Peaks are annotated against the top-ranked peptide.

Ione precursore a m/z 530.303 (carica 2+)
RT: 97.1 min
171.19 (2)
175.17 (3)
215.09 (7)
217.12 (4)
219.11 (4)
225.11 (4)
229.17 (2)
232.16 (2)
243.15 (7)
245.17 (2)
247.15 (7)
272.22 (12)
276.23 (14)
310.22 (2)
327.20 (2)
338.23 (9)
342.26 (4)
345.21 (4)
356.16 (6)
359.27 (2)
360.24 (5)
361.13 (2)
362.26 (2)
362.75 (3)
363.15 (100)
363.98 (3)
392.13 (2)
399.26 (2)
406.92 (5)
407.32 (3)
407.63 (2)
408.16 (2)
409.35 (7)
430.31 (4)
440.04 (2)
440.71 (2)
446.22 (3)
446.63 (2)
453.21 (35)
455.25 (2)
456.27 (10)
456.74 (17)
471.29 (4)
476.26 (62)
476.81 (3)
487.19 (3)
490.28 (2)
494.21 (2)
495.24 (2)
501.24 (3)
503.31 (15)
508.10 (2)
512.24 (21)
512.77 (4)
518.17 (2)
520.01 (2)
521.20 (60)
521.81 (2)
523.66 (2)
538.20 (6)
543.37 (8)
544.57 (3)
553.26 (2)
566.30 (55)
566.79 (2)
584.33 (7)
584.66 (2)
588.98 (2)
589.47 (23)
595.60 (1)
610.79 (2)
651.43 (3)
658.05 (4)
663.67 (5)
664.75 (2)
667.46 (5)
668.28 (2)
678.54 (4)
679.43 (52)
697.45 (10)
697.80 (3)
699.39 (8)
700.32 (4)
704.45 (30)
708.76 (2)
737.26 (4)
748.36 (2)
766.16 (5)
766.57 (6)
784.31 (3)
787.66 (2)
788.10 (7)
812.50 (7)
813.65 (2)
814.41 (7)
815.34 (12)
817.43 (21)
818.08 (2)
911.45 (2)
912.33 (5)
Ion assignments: 175.17 is y1 +R, 276.23 is y2 +T, 363.15 is y3 +S, 476.26 is y4 +L, 589.47 is y5 +L, 704.45 is y6 +D, 817.43 is y7 +L, 243.15 is b2 +EL, 356.16 is b3 +L, 471.29 is b4 +D, 584.33 is b5 +L, 697.45 is b6 +L, 345.21 is y3-H2O, 456.74 is y8-H2O++, 225.11 is b2-H2O, 338.23 is b3-H2O, 453.21 is b4-H2O, 566.30 is b5-H2O, 679.43 is b6-H2O, 215.09 is a2, 521.20 is parent-H2O++, 363.98 is y3 isotope
Putative IDs:
#1 ELLDLLSTR (0.99)
Calculated monoisotopic mass: 1058.5972 Da
Intensity explained: 64%
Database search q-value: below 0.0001
Source protein: Methyltransferase type 11 domain-containing protein (AB1Y20_006823, A0AB34J1S3)
Residues: 94-102
Species: Prymnesium parvum
Neutral mass: 1058.591 Da
Residues whose order the peaks leave open: E1-L2

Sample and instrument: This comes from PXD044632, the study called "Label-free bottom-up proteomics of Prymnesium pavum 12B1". The sample analysed here came from Prymnesium parvum. Experimental condition: strain: 12B1; material: lyophilized cell pellet; extract: tryptic peptides (urea/SDS lysate). The protein sample was treated with trypsin for digestion. The peptide ions were fragmented by CID; the mass spectrometer was Orbitrap Fusion. Fragment m/z values are accurate only to about 0.5.